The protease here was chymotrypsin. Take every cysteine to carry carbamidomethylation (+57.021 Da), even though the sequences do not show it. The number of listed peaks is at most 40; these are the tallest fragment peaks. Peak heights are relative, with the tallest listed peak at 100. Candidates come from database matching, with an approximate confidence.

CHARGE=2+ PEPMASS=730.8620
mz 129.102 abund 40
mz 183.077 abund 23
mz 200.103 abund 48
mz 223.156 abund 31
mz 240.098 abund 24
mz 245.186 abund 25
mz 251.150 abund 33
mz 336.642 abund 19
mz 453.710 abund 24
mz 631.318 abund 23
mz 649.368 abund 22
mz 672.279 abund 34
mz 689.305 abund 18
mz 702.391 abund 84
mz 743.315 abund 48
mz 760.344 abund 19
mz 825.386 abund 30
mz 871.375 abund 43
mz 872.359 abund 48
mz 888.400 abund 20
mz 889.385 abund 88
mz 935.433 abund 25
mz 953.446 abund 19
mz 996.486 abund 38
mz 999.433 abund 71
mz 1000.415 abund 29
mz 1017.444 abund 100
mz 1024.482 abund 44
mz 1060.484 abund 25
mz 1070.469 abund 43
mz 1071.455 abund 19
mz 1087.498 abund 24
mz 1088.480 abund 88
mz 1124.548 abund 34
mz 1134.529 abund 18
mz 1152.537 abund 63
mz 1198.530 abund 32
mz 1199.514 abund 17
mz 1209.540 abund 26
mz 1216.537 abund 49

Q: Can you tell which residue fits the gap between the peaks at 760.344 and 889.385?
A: A gap of 129.041 fits glutamate (E), residue mass 129.043.

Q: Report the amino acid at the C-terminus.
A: Leucine or isoleucine, L/I.

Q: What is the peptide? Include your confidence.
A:
1. QQREM(ox)AEQAQIL, 0.99

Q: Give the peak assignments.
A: 200.103 is int QA, 240.098 is b_2-NH3, 245.186 is y_2, 672.279 is b_5-NH3, 689.305 is b_5, 743.315 is b_6-NH3, 760.344 is b_6, 825.386 is b_7-CH4SO, 871.375 is b_7-H2O, 872.359 is b_7-NH3, 889.385 is b_7, 953.446 is b_8-CH4SO, 999.433 is b_8-H2O, 1000.415 is b_8-NH3, 1017.444 is b_8, 1024.482 is b_9-CH4SO, 1060.484 is a_9, 1070.469 is b_9-H2O, 1071.455 is b_9-NH3, 1088.480 is b_9, 1152.537 is b_10-CH4SO, 1198.530 is b_10-H2O, 1199.514 is b_10-NH3, 1216.537 is b_10

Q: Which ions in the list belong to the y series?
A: y2.